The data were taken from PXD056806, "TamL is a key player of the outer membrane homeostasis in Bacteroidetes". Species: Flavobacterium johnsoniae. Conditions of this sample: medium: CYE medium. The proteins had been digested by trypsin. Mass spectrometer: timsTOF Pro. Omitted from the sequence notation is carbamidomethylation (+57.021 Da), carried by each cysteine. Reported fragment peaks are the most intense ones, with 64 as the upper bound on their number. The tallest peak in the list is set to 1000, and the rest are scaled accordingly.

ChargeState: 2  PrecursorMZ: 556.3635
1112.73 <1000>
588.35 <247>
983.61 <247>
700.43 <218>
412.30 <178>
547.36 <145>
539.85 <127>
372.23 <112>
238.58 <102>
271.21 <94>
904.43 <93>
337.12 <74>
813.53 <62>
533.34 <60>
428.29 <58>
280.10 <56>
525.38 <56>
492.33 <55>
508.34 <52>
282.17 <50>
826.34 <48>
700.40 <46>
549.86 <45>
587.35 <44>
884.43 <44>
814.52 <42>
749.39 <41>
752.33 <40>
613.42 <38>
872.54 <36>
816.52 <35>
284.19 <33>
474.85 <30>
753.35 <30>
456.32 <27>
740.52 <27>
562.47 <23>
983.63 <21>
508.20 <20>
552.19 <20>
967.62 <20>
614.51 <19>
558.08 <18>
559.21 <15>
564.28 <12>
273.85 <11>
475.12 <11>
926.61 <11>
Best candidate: KGILLSKPQK - 99%
Chemical formula: C51H94N14O13
Precursor mass error: -0.0 ppm
Matched intensity: 28%
Cleavages seen: 6 of 9
From protein: MORN repeat protein (Fjoh_0610, A5FMC4)
Species: Flavobacterium johnsoniae
Precursor neutral mass: 1110.712 Da
Marked peaks:
700.43	y(6)
412.30	b(4)
547.36	prec-H2O^2
372.23	y(3)
271.21	a(3)
813.53	y(7)
525.38	b(5)
492.33	y(9)^2
508.34	b(5)-NH3
587.35	y(5)
740.52	b(7)
983.63	y(9)
926.61	y(8)